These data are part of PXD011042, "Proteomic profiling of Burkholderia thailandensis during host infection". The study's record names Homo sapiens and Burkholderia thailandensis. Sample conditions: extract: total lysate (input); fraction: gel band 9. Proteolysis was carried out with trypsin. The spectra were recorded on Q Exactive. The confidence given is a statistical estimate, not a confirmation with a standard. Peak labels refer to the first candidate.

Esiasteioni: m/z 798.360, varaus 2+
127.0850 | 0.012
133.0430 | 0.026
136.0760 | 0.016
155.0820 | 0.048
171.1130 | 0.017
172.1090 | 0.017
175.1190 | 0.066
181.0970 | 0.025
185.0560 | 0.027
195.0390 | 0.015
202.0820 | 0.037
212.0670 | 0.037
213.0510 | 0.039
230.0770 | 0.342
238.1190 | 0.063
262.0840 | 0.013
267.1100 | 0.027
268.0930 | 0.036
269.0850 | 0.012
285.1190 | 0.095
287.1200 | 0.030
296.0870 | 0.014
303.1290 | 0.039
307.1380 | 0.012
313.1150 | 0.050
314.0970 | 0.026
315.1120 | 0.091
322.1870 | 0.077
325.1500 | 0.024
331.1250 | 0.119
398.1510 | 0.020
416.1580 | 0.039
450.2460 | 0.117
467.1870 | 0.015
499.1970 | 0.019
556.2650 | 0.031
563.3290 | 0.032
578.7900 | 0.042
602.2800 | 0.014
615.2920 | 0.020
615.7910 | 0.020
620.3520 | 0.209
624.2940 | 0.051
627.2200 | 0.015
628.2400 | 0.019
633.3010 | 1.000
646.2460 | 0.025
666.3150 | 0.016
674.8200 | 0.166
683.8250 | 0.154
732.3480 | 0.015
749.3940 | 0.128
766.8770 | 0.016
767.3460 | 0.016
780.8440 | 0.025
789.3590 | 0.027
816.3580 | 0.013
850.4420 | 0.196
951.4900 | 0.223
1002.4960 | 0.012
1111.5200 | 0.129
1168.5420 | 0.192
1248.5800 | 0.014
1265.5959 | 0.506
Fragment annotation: y1+ = 175.1190, y2+ = 322.1870, y3+ = 450.2460, y4+ = 563.3290, y5+ = 620.3520, y6+ = 749.3940, y7+ = 850.4420, y8+ = 951.4900, y9+ = 1111.5200, y9++ = 556.2650, y10+ = 1168.5420, y11+ = 1265.5959, y11++ = 633.3010, y12++ = 683.8250, b2+ = 230.0770, b3+ = 331.1250, y11-H2O++ = 624.2940, y12-H2O++ = 674.8200, b2-H2O+ = 212.0670, b2-NH3+ = 213.0510, b3-H2O+ = 313.1150, b3-NH3+ = 314.0970, b5-H2O+ = 467.1870, b6-H2O+ = 627.2200, a2+ = 202.0820, a3+ = 303.1290, p-H2O++ = 789.3590, internal-PG-CO = 127.0850, internal-PG = 155.0820, internal-GL = 171.1130, internal-C(cam)T = 262.0840, internal-PGC(cam) = 315.1120, internal-TPGC(cam) = 416.1580, internal-PGC(cam)TTE = 646.2460, imm C(cam) = 133.0430
Possible identities:
  DNTPGC(cam)TTEGLQFR - 99%
Modifications: carbamidomethylation on C6; Explained intensity: 86%; Bond coverage: 12 of 13; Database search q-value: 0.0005; Order taken from the database: D1-N2